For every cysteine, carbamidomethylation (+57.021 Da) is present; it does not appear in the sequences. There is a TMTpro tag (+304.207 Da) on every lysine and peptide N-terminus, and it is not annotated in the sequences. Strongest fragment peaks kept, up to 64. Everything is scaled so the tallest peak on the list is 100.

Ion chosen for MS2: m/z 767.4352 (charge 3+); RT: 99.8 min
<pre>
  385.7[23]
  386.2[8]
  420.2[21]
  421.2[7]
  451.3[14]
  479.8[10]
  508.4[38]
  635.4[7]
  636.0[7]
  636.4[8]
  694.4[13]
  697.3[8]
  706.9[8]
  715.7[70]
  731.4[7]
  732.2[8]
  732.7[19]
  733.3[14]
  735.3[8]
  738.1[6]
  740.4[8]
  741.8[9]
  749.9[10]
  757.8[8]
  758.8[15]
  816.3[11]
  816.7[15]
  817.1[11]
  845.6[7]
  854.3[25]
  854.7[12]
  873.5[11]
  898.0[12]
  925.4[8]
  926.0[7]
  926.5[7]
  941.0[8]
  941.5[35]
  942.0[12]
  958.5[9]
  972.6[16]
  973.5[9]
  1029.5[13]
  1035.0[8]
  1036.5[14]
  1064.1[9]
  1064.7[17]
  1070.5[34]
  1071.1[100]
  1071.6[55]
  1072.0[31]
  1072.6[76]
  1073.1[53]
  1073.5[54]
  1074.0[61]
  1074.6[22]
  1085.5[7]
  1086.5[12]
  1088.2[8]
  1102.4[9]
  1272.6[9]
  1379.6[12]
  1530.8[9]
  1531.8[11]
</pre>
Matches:
* DSPAGLLAWISDKYR: 90%
PTMs: only the fixed ones; Calculated mass: 2299.2822 Da; Bond coverage: 9 of 14; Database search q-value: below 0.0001; Protein match: Epoxide hydrolase (KY5_0284c, A0A291Q137); Position in protein: 255-269; Neutral mass: 2299.284 Da; Order not fixed by the main ion series: P3-G5, S11-D12, K13-R15
Matched peaks: y14(2+) = 941.5 | y3(2+) = 385.7 | b1 = 420.2 | y5 = 972.6 | b8 = 1029.5 | y13(2+) = 898.0 | b7(2+) = 479.8 | y5 13C = 973.5 | b12 = 1530.8 | b7 = 958.5 | b5 = 732.2 | y7(2+) = 636.4 | b6 = 845.6 | y6 = 1085.5 | b1 13C = 421.2

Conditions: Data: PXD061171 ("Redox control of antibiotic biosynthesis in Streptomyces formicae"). Derived from Streptomyces formicae. Recorded for this sample: material: whole-cell biomass; medium: SFM agar; time: 5 days growth. Enzyme used for proteolysis: trypsin. Recorded with CID fragmentation (instrument: Orbitrap Eclipse). Fragment masses are of low resolution, good to about 0.5 m/z.